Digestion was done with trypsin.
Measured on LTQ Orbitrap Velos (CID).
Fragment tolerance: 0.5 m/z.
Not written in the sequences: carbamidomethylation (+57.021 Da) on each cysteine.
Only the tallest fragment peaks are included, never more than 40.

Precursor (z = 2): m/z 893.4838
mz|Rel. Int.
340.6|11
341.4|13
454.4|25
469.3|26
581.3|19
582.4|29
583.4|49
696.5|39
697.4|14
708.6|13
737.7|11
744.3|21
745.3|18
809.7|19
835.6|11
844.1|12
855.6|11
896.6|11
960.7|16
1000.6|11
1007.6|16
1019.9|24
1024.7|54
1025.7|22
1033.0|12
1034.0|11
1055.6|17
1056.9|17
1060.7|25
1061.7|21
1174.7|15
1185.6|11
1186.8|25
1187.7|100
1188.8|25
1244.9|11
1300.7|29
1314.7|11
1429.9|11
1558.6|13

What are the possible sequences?
QVEELYQSLLELGEK(+8) [0.99]

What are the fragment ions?
341.4: y3
454.4: y4
469.3: b4-NH3
581.3: b5-H2O
582.4: b5-NH3
583.4: y5
696.5: y6
697.4: y6+i
809.7: y7
896.6: y8
1007.6: y9-NH3
1024.7: y9
1025.7: y9+i
1185.6: b10-H2O
1187.7: y10
1188.8: y10+i
1300.7: y11
1314.7: b11-H2O
1429.9: y12

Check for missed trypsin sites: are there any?
Missed sites: 0.